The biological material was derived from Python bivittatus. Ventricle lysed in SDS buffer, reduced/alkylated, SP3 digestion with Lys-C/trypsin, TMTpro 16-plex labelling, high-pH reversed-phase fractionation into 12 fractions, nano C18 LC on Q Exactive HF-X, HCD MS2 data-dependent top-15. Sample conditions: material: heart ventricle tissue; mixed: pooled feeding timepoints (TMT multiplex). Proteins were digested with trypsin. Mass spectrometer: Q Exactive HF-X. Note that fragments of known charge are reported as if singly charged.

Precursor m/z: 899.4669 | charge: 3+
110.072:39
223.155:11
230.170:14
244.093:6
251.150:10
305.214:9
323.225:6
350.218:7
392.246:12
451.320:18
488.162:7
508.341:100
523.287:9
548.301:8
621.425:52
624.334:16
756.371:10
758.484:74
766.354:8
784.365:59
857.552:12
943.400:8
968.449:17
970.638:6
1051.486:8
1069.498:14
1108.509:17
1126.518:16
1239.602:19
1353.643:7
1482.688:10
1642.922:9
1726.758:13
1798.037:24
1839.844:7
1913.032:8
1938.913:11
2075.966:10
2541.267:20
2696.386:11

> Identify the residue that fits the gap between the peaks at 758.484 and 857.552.
Spacing 99.068 -> valine (V), residue mass 99.068.

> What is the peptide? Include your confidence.
(tmtpro)-SMTC(cam)PSTGLNEEDLVHIGK(tmtpro)
Reliability: 99%

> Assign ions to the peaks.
[(110.072, "H immonium"), (223.155, "HI-CO internal"), (244.093, "NE internal"), (251.150, "HI internal"), (305.214, "intact tag"), (350.218, "LVH internal"), (392.246, "b1+"), (451.320, "y1+"), (488.162, "NEED internal"), (508.341, "y2+"), (523.287, "b2+"), (621.425, "y3+"), (624.334, "b3+"), (756.371, "a4+"), (758.484, "y4+"), (766.354, "b4-H2O+"), (784.365, "b4+"), (857.552, "y5+"), (968.449, "b6+"), (970.638, "y6+"), (1051.486, "b7-H2O+"), (1069.498, "b7+"), (1108.509, "b8-H2O+"), (1126.518, "b8+"), (1239.602, "b9+"), (1353.643, "b10+"), (1482.688, "b11+"), (1726.758, "b13+"), (1839.844, "b14+"), (1913.032, "y15+"), (1938.913, "b15+"), (2075.966, "b16+"), (2696.386, "p+")]

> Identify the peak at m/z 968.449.
The ion b6+ accounts for m/z 968.449: the first 6 residues (SMTCPS), charge 1+.

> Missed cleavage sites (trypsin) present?
No missed cleavages.

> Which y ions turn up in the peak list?
y1, y2, y3, y4, y5, y6 and y15.

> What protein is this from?
2-oxoglutarate dehydrogenase complex component E1 (OGDH, A0A9F2NUW0), residues 615 to 633.